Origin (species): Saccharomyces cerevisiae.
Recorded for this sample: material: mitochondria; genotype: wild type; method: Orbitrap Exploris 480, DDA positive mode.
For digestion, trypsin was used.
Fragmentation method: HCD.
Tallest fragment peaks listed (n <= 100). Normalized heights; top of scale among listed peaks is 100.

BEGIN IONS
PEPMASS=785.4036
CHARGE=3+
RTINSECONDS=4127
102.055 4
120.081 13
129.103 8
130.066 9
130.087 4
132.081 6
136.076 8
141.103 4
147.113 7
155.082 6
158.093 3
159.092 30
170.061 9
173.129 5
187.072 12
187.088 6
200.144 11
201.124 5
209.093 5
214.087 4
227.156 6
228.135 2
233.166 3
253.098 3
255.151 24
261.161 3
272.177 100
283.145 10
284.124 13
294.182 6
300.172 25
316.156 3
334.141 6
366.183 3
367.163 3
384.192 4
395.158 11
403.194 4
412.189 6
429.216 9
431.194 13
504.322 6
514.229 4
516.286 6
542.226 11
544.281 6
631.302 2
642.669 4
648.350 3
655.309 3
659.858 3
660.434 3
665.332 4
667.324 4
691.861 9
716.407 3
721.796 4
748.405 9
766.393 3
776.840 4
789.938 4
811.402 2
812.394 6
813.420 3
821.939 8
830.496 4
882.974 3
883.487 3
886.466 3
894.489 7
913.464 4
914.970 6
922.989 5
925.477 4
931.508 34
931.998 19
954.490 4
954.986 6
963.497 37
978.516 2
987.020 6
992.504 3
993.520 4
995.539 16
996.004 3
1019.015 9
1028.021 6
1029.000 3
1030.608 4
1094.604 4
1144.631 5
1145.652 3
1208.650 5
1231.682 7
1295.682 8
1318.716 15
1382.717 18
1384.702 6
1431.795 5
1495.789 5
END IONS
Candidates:
1) WIEPGEFLSSNVTSM[Oxidation]RPIFK [very high]
PTMs: oxidation on M15 | Chemical formula: C108H164N26O31S | Calculated monoisotopic mass: 2353.1777 Da | Mass error: +4.8 ppm | Intensity explained: 62% | Backbone bonds with an ion: 15 of 19 | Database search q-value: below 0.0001 | Protein: Large ribosomal subunit protein mL38 (MRPL35, Q06678) | Measured neutral mass: 2353.189 Da
Peak labels:
- Imm-E, 102.055
- Imm-F, 120.081
- y1-H2O+, 129.103
- y1-NH3+, 130.087
- y1+, 147.113
- int PG, 155.082
- Imm-W, 159.092
- int LS-CO, 173.129
- int GE, 187.072
- int LS, 201.124
- int FL-CO, 233.166
- int FL, 261.161
- a2+, 272.177
- int EPG, 284.124
- y2+, 294.182
- b2+, 300.172
- int GEF, 334.141
- b3+, 429.216
- int PGEF, 431.194
- y4+, 504.322
- int PGEFL, 544.281
- y17+++, 642.669
- y11++, 648.350
- y12-CH4SO++, 659.858
- y12++, 691.861
- y13-CH4SO++, 716.407
- y13++, 748.405
- y14-CH4SO++, 789.938
- y14-NH3++, 813.420
- y14++, 821.939
- y7-CH4SO+, 830.496
- y16-CH4SO++, 882.974
- y15++, 886.466
- y7+, 894.489
- y16++, 914.970
- y17-NH3++, 954.986
- y17++, 963.497
- y8-NH3+, 978.516
- y8+, 995.539
- y18-H2O++, 1019.015
- y18++, 1028.021
- y9-CH4SO+, 1030.608
- y9+, 1094.604
- y10+, 1208.650
- y11-CH4SO+, 1231.682
- y11+, 1295.682
- y12-CH4SO+, 1318.716
- y12+, 1382.717
- y13-CH4SO+, 1431.795
- y13+, 1495.789